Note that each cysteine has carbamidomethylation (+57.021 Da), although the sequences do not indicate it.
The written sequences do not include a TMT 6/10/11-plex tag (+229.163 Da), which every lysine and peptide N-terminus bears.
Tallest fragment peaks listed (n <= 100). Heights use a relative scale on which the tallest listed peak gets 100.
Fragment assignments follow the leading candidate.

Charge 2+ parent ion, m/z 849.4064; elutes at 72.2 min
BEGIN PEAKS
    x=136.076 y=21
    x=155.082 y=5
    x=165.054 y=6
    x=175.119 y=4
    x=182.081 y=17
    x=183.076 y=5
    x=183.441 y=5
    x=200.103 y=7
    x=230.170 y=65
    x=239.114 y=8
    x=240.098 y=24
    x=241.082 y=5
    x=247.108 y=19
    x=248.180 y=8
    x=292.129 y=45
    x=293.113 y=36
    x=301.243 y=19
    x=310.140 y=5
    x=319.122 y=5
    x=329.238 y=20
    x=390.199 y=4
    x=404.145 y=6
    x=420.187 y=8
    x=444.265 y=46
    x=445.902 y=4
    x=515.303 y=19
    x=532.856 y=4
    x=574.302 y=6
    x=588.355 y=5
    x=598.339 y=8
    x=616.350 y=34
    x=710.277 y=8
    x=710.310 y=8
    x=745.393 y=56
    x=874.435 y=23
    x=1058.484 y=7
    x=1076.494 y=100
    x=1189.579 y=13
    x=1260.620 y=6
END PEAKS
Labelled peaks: imm(Y) = 136.076; y1 = 182.081; AQ internal = 200.103; intact tag = 230.170; y2-H2O = 292.129; y2-NH3 = 293.113; a1 = 301.243; y2 = 310.140; b1 = 329.238; y3-H2O = 420.187; b2 = 444.265; b3 = 515.303; a4 = 588.355; b4-H2O = 598.339; b4 = 616.350; b5 = 745.393; b6 = 874.435; b8-H2O = 1058.484; b8 = 1076.494; b9 = 1189.579; b10 = 1260.620
Possible peptides:
#1 VDATEESDLAQQY (confident)
Mods: only the fixed ones | Chemical formula: C69[13C]4H113N16[15N]O29 | Calculated monoisotopic mass: 1696.7995 Da | Mass error: -0.7 ppm | Backbone bonds with an ion: 11 of 12 | Source protein: Protein disulfide-isomerase (P4hb, P09103) | Location: 84-96 | Species: Mus musculus | Measured neutral mass: 1696.798 Da | Order not shown by the fragments: S7-D8

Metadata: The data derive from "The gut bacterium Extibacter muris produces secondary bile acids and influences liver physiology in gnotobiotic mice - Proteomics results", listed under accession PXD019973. Source organism: Mus musculus. Experimental condition: material: liver. Proteolysis: trypsin. Run on Q Exactive HF.